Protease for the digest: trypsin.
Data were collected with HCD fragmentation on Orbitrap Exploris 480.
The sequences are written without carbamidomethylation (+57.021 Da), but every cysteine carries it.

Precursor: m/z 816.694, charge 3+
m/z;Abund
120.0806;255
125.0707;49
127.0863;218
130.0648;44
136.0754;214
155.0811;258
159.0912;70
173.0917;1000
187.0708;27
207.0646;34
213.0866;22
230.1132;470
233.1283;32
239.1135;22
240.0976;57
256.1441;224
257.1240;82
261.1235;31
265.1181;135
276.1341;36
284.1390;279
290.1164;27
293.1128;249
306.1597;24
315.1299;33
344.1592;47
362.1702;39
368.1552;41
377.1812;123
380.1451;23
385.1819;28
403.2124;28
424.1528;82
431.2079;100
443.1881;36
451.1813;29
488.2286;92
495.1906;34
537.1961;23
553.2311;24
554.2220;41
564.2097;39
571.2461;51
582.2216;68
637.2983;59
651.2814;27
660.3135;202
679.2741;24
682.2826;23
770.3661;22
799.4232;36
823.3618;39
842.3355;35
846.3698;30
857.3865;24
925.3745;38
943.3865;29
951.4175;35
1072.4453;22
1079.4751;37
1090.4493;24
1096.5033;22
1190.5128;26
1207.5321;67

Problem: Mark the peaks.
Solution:
  173.0917 y2+
  230.1132 y3+
  377.1812 y4+
  660.3135 y6+
  293.1128 b2+
  424.1528 b3+
  495.1906 b4+
  582.2216 b5+
  679.2741 b6+
  842.3355 b7+
  943.3865 b8+
  1090.4493 b9+
  155.0811 y2-H2O+
  564.2097 b5-H2O+
  925.3745 b8-H2O+
  1072.4453 b9-H2O+
  265.1181 a2+
  651.2814 a6+
  187.0708 int. GE
  233.1283 int. PY-CO
  256.1441 int. PW-CO
  257.1240 int. QQ
  261.1235 int. PY
  276.1341 int. FQ
  284.1390 int. PW
  290.1164 int. MAS
  315.1299 int. QGE
  344.1592 int. PYT-H2O
  362.1702 int. PYT
  385.1819 int. QQQ
  431.2079 int. PWF
  443.1881 int. QGEQ
  488.2286 int. PWFG
  637.2983 int. PYTFQ
  120.0806 imm F
  136.0754 imm Y
  159.0912 imm W

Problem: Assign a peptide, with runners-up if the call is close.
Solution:
* YEMASPYTFQGEQQQPWFGPG (confidence 99%)

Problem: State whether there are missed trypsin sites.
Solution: Zero missed sites.